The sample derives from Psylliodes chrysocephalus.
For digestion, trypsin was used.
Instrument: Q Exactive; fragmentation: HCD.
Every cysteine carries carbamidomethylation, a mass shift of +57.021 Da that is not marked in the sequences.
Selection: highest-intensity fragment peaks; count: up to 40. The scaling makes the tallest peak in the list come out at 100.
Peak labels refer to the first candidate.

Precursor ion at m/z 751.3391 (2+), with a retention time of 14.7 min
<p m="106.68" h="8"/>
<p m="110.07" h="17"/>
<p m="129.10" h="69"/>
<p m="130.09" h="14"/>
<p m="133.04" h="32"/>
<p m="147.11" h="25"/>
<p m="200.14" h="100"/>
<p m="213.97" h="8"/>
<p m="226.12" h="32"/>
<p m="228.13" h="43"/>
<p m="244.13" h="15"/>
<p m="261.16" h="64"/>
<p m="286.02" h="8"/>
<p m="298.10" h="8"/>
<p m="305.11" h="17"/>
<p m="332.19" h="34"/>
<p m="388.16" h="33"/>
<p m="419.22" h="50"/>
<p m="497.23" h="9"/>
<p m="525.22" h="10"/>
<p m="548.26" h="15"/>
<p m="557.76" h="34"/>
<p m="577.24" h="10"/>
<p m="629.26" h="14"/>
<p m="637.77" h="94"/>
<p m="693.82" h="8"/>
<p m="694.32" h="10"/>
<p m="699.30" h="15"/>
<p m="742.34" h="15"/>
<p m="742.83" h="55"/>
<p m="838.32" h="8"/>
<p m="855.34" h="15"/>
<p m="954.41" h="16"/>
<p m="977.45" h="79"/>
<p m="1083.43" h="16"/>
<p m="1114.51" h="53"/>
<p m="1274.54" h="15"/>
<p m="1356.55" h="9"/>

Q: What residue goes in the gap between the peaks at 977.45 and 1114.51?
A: The interval measures 137.06 and matches histidine (H), residue mass 137.06.

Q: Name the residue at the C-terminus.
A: Residue: lysine (K).

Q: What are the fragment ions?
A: 147.11 -> y(1), 261.16 -> y(2), 332.19 -> y(3), 419.22 -> y(4), 548.26 -> y(5), 977.45 -> y(10), 1114.51 -> y(11), 557.76 -> y(11)^2+, 1274.54 -> y(12), 637.77 -> y(12)^2+, 694.32 -> y(13)^2+, 228.13 -> b(2), 388.16 -> b(3), 525.22 -> b(4), 855.34 -> b(8), 954.41 -> b(9), 1083.43 -> b(10), 129.10 -> y(1)-H2O, 130.09 -> y(1)-NH3, 244.13 -> y(2)-NH3, 629.26 -> y(12)-NH3^2+, 838.32 -> b(8)-NH3, 577.24 -> b(11)-NH3^2+, 200.14 -> a(2), 497.23 -> a(4), 742.34 -> parent-H2O^2+, 742.83 -> parent-NH3^2+, 298.10 -> internal-CH, 110.07 -> immonium H, 133.04 -> immonium C(cam)

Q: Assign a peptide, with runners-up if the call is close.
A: NICHGSDAVESANK 0.99

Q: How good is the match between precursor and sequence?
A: A theoretical m/z of 751.3386 puts the error at +0.6 ppm.

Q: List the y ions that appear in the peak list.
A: y1, y2, y3, y4, y5, y10, y11, y12 and y13.

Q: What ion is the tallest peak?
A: It is a(2) at m/z 200.14: the first 2 residues (NI), charge 1+, minus CO.